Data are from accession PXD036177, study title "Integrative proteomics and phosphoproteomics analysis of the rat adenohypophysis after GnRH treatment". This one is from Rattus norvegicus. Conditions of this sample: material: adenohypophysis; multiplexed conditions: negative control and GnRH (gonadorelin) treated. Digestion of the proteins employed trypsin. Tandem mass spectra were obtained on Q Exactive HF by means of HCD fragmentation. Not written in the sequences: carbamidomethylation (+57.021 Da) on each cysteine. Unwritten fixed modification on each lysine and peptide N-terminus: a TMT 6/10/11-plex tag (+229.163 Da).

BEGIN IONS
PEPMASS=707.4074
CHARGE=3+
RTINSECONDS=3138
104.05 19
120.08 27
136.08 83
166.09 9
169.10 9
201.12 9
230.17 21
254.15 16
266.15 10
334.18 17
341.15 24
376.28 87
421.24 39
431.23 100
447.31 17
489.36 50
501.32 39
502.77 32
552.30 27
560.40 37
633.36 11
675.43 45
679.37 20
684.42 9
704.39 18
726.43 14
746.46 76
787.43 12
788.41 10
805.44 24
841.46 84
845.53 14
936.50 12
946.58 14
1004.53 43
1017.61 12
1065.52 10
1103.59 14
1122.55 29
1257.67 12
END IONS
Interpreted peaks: [(376.28, "y1 +K"), (489.36, "y2 +L"), (560.40, "y3 +A"), (675.43, "y4 +D"), (746.46, "y5 +A"), (845.53, "y6 +V"), (946.58, "y7 +T"), (1017.61, "y8 +A"), (501.32, "b3 +ALS"), (726.43, "b5 +PQ"), (841.46, "b6 +D"), (1004.53, "b7 +Y"), (1103.59, "b8 +V"), (1257.67, "b10-H2O"), (201.12, "LS internal"), (334.18, "YVA internal"), (341.15, "PQD internal"), (136.08, "imm(Y)"), (230.17, "intact tag")]
Call: ALSPQDYVATVADALK - 99%
Modifications: only the fixed ones | Molecular formula: C90[13C]8H160N20[15N]2O29 | Theoretical neutral mass: 2119.1931 Da | Share of listed intensity explained: 60% | Cleavages seen: 12 of 15 | Species: Rattus norvegicus | Measured neutral mass: 2119.200 Da | Residues the ladder does not order: A1-S3, P4-Q5